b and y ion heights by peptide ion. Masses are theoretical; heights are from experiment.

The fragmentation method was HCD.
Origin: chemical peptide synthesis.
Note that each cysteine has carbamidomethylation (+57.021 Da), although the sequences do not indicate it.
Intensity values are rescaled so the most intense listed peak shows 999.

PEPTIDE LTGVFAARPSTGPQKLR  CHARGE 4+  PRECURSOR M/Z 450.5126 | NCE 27
1. 714.907 ... 999 = y(13)++
2. 641.373 ... 429 = y(12)++
3. 476.941 ... 412 = y(13)+++
4. 528.970 ... 349 = y(15)+++
5. 605.854 ... 199 = y(11)++
6. 562.653 ... 183 = y(16)+++
7. 215.139 ... 112 = b(2)+
8. 509.963 ... 93 = y(14)+++
9. 764.441 ... 51 = y(14)++
10. 792.952 ... 42 = y(15)++
11. 427.918 ... 34 = y(12)+++
12. 321.208 ... 30 = y(5)++
13. 570.336 ... 25 = y(10)++
14. 349.719 ... 22 = y(6)++
15. 175.119 ... 20 = y(1)+
16. 492.285 ... 19 = y(9)++
17. 551.306 ... 16 = b(11)++
18. 416.298 ... 15 = y(3)+
19. 544.357 ... 13 = y(4)+
20. 698.431 ... 12 = y(6)+
21. 983.563 ... 12 = y(9)+
22. 288.203 ... 10 = y(2)+
23. 404.239 ... 8 = y(11)+++
24. 371.229 ... 5 = b(4)+
25. 400.243 ... 5 = y(7)++
26. 272.160 ... 4 = b(3)+
27. 799.478 ... 4 = y(7)+
28. 756.420 ... 3 = b(15)++
29. 457.266 ... 3 = b(9)++
30. 504.616 ... 2 = b(15)+++

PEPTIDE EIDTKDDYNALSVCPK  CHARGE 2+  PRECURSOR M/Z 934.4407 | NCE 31
1. 244.166 ... 999 = y(2)+
2. 1281.578 ... 733 = y(11)+
3. 404.196 ... 700 = y(3)+
4. 755.864 ... 453 = y(13)++
5. 590.297 ... 412 = y(5)+
6. 703.381 ... 297 = y(6)+
7. 813.377 ... 281 = y(14)++
8. 1051.524 ... 280 = y(9)+
9. 1166.551 ... 264 = y(10)+
10. 774.418 ... 254 = y(7)+
11. 705.340 ... 244 = y(12)++
12. 888.461 ... 230 = y(8)+
13. 702.330 ... 110 = b(6)+
14. 147.113 ... 93 = y(1)+
15. 817.357 ... 90 = b(7)+
16. 459.209 ... 79 = b(4)+
17. 503.265 ... 76 = y(4)+

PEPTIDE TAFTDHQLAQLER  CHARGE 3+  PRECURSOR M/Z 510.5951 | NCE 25
1. 679.347 ... 999 = y(11)++
2. 173.092 ... 161 = b(2)+
3. 605.812 ... 140 = y(10)++
4. 714.865 ... 140 = y(12)++
5. 616.341 ... 63 = y(5)+
6. 545.304 ... 52 = y(4)+
7. 555.289 ... 47 = y(9)++
8. 497.775 ... 46 = y(8)++
9. 729.425 ... 30 = y(6)+
10. 417.246 ... 27 = y(3)+
11. 857.484 ... 21 = y(7)+
12. 175.119 ... 14 = y(1)+
13. 304.162 ... 13 = y(2)+
14. 320.160 ... 12 = b(3)+
15. 914.437 ... 5 = b(8)+
16. 457.722 ... 5 = b(8)++
17. 801.353 ... 4 = b(7)+
18. 985.474 ... 3 = b(9)+
19. 401.180 ... 3 = b(7)++

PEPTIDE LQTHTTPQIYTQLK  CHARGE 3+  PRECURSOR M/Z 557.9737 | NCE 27
1. 652.366 ... 999 = y(5)+
2. 765.451 ... 655 = y(6)+
3. 495.785 ... 560 = y(8)++
4. 907.463 ... 457 = b(8)+
5. 454.235 ... 413 = b(8)++
6. 682.352 ... 350 = b(6)+
7. 489.303 ... 287 = y(4)+
8. 715.886 ... 142 = y(12)++
9. 242.150 ... 123 = b(2)+
10. 326.687 ... 121 = y(5)++
11. 510.777 ... 102 = b(9)++
12. 990.562 ... 92 = y(8)+
13. 893.509 ... 90 = y(7)+
14. 1020.547 ... 78 = b(9)+
15. 546.308 ... 65 = y(9)++
16. 390.206 ... 64 = b(7)++
17. 383.229 ... 53 = y(6)++
18. 341.680 ... 51 = b(6)++
19. 581.304 ... 51 = b(5)+
20. 260.197 ... 49 = y(2)+
21. 388.255 ... 48 = y(3)+
22. 779.915 ... 48 = y(13)++
23. 147.113 ... 41 = y(1)+
24. 480.257 ... 41 = b(4)+
25. 779.405 ... 31 = b(7)+
26. 1192.657 ... 21 = y(10)+
27. 343.198 ... 19 = b(3)+
28. 642.833 ... 17 = b(11)++
29. 291.156 ... 15 = b(5)++
30. 592.309 ... 14 = b(10)++
31. 1091.609 ... 12 = y(9)+

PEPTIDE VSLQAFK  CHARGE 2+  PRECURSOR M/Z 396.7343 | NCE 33
1. 693.393 ... 999 = y(6)+
2. 147.113 ... 524 = y(1)+
3. 606.361 ... 476 = y(5)+
4. 294.181 ... 290 = y(2)+
5. 365.218 ... 273 = y(3)+
6. 187.108 ... 205 = b(2)+
7. 493.277 ... 195 = y(4)+

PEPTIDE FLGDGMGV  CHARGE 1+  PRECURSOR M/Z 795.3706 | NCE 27
1. 535.218 ... 999 = y(6)+
2. 433.208 ... 663 = b(4)+
3. 621.270 ... 563 = b(6)+
4. 261.160 ... 537 = b(2)+
5. 490.230 ... 347 = b(5)+
6. 306.148 ... 282 = y(3)+
7. 648.302 ... 237 = y(7)+
8. 175.108 ... 224 = y(2)+
9. 678.292 ... 223 = b(7)+
10. 478.197 ... 182 = y(5)+
11. 318.181 ... 179 = b(3)+
12. 363.170 ... 177 = y(4)+
13. 118.086 ... 13 = y(1)+

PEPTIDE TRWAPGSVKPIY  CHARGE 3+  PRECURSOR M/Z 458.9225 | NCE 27
1. 515.273 ... 999 = b(4)+
2. 182.081 ... 431 = y(1)+
3. 430.747 ... 328 = y(8)++
4. 763.435 ... 224 = y(7)+
5. 597.343 ... 202 = b(11)++
6. 392.218 ... 200 = y(3)+
7. 855.447 ... 172 = b(8)+
8. 520.313 ... 165 = y(4)+
9. 669.347 ... 129 = b(6)+
10. 540.801 ... 119 = b(10)++
11. 444.235 ... 108 = b(3)+
12. 983.542 ... 97 = b(9)+
13. 860.488 ... 92 = y(8)+
14. 706.413 ... 90 = y(6)+
15. 756.379 ... 83 = b(7)+
16. 619.381 ... 68 = y(5)+
17. 258.156 ... 56 = b(2)+
18. 306.666 ... 45 = b(5)++
19. 378.693 ... 36 = b(7)++
20. 335.177 ... 33 = b(6)++
21. 295.165 ... 21 = y(2)+
22. 222.621 ... 18 = b(3)++
23. 310.194 ... 8 = y(5)++
24. 492.275 ... 7 = b(9)++
25. 612.325 ... 6 = b(5)+